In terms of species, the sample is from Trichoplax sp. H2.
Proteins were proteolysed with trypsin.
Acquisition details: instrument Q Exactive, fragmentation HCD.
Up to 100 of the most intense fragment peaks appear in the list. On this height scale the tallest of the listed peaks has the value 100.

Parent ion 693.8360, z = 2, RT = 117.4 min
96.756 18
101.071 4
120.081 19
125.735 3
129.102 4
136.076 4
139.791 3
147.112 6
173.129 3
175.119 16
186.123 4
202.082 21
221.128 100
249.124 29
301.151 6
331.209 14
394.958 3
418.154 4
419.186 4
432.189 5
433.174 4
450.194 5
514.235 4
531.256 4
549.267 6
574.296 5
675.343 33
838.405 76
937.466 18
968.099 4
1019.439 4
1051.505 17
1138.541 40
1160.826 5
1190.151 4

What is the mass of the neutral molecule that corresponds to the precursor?
Neutral mass = 2 × (m/z − 1.00728) = 1385.657 Da.

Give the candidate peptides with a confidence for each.
TFSNVYTNEGVR (99%)

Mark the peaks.
120.081 -> imm F, 136.076 -> imm Y, 175.119 -> y(1), 202.082 -> int(SN), 221.128 -> a(2), 249.124 -> b(2), 301.151 -> int(SNV), 331.209 -> y(3), 432.189 -> b(4)-H2O, 433.174 -> b(4)-NH3, 450.194 -> b(4), 531.256 -> b(5)-H2O, 549.267 -> b(5), 574.296 -> y(5), 675.343 -> y(6), 838.405 -> y(7), 937.466 -> y(8), 1051.505 -> y(9), 1138.541 -> y(10)

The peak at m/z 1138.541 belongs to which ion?
m/z 1138.541 is labelled y(10), which refers to the last 10 residues (SNVYTNEGVR), charge 1+.

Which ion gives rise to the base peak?
The peak at m/z 221.128 is assigned to a(2), which represents the first 2 residues (TF), charge 1+, minus CO.

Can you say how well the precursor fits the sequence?
The mass error is -0.1 ppm, as the calculated m/z is 693.8360.